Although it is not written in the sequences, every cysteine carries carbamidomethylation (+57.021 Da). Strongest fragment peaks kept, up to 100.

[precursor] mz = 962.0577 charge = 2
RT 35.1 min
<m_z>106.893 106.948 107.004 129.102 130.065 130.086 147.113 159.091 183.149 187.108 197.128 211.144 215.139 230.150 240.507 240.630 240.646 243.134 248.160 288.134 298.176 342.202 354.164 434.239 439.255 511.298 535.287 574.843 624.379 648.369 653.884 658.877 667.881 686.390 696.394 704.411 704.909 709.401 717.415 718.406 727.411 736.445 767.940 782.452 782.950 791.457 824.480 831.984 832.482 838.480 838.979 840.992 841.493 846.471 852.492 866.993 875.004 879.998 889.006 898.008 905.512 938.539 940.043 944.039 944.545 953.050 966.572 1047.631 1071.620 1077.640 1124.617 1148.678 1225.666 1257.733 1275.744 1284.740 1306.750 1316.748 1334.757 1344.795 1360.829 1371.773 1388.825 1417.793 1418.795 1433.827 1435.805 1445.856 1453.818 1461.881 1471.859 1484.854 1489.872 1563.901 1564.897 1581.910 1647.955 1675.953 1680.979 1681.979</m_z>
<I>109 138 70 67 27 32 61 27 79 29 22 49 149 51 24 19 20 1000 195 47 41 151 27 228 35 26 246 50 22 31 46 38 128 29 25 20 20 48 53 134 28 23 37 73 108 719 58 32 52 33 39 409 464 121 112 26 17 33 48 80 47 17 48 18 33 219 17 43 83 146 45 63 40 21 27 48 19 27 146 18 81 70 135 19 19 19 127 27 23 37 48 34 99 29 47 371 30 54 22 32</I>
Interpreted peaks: 147.113 y1, 248.160 y2, 434.239 y3, 535.287 y4, 648.369 y5, 846.471 y7, 1071.620 y9, 1284.740 y11, 1371.773 y12, 686.390 y12^2+, 1484.854 y13, 1581.910 y14, 791.457 y14^2+, 1680.979 y15, 840.992 y15^2+, 905.512 y16^2+, 243.134 b2, 342.202 b3, 439.255 b4, 696.394 b7, 852.492 b8, 1077.640 b10, 1275.744 b12, 1388.825 b13, 1489.872 b14, 1675.953 b15, 838.480 b15^2+, 889.006 b16^2+, 129.102 y1-18, 130.086 y1-17, 230.150 y2-18, 1563.901 y14-18, 782.452 y14-18^2+, 782.950 y14-17^2+, 831.984 y15-18^2+, 832.482 y15-17^2+, 1257.733 b12-18, 1471.859 b14-18, 879.998 b16-18^2+, 215.139 a2, 1360.829 a13, 1461.881 a14, 1647.955 a15, 953.050 parent-18^2+, 183.149 internal PI-28, 197.128 internal VP, 211.144 internal PI, 288.134 internal TW, 298.176 internal PIS, 511.298 internal PISGR, 159.091 imm. W, 838.979 b15^2+ 13C, 841.493 y15^2+ 13C, 1564.897 y14-18 13C, 1681.979 y15 13C
Sequence: IEVPISGRPKPTITWTK (prob. 0.99)
Calculated monoisotopic mass: 1922.0989 Da
Precursor mass error: +1.0 ppm
Cleavages seen: 14 of 16
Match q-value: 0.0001
Protein match: Titin (TTN, Q8WZ42)
Protein's organism: Homo sapiens
Order not shown by the fragments: P9-K10, P11-T12

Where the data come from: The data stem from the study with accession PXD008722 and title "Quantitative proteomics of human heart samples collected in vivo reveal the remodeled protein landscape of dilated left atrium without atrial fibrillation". The sample under study is from Homo sapiens. Proteins were proteolysed with trypsin. Acquisition details: instrument Q Exactive, fragmentation HCD.